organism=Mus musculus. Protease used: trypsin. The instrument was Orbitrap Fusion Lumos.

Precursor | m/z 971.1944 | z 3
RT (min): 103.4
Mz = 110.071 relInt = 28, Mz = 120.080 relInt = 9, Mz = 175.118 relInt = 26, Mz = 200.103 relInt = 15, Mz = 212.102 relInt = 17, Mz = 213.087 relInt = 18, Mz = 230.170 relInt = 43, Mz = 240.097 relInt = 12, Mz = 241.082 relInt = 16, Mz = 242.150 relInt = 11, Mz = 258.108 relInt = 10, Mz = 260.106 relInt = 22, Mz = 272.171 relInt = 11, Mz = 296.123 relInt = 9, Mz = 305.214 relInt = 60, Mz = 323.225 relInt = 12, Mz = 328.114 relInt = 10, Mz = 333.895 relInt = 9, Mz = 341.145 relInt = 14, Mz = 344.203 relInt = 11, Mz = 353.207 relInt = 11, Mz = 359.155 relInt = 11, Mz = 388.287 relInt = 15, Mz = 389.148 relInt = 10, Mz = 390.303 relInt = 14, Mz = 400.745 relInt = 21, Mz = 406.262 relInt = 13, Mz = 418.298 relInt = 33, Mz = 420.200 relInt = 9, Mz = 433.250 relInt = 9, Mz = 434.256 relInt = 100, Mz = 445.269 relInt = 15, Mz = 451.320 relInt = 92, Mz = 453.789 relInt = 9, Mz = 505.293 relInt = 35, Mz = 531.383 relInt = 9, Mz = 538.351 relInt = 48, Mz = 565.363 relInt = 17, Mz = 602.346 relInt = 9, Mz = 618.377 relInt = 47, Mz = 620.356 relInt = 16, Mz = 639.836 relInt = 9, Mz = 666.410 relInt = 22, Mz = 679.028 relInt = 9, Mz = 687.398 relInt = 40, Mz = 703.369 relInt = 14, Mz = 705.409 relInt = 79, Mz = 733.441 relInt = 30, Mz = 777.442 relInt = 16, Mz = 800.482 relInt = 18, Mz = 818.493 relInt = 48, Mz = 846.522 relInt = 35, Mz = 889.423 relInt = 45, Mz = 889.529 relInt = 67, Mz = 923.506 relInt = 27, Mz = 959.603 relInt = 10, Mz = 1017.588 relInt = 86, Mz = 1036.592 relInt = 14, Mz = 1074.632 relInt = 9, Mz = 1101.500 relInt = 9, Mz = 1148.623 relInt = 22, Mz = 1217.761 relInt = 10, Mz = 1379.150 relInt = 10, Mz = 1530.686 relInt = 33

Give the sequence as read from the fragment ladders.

In neutral form, the 3+ precursor at m/z 971.1944 has a mass of 2910.561 Da.

The y ions, taken from the C-terminus, build up from water plus a proton (19.018):
y1 451.320: +432.302 = K(+304.21)
y2 538.351: +87.031 = S
y3 666.410: +128.059 = Q
y5 923.506: +257.096 = possibly C(+57.02) + P, or E + Q
y6 1036.592: +113.086 = L/I
From the final y ion to the whole peptide (MH+): 1874.98 = an unresolved gap

Reading the b ions from the N-terminus, with a proton (1.007) as the start:
b1 434.256: +433.249 = E with the terminal +304.21
b2 505.293: +71.037 = A
b3 618.377: +113.084 = L/I
b4 705.409: +87.032 = S
b5 818.493: +113.084 = L/I
b6 889.529: +71.036 = A
b7 1017.588: +128.059 = Q
b8 1148.623: +131.035 = M

Given the precursor mass, the b ion at 1148.623 and the y ion at 1036.592 break bonds that are 727.36 apart: an unresolved gap

The steps fix (tmtpro)-EALSLAQM[gap 727.36]L[gap 257.096]QSK(tmtpro), where a mass stands for residues that they leave open. Mass does not tell L from I, so L stands for either.

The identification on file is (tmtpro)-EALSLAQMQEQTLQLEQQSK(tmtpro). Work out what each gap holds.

727.36 = QEQTLQ (calculated 727.350)
257.096 = EQ (calculated 257.101)
Total: 2910.562 Da calculated, 2910.561 Da from the precursor.

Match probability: 99%
Peaks accounted for: y1 451.32, y2 538.35, y3 666.41, y5 923.51, y6 1036.59, b1 434.26, b2 505.29, b3 618.38, b4 705.41, b5 818.49, b6 889.53, b7 1017.59, b8 1148.62, y4-NH3 777.44, b4-H2O 687.40, b5-H2O 800.48, a1 406.26, internal AQ 200.10, internal QE-H2O 240.10, internal LQ 242.15, internal QE 258.11, internal QM 260.11, internal EQT-H2O 341.15, internal EQT 359.16, internal MQE 389.15, whole tag 305.21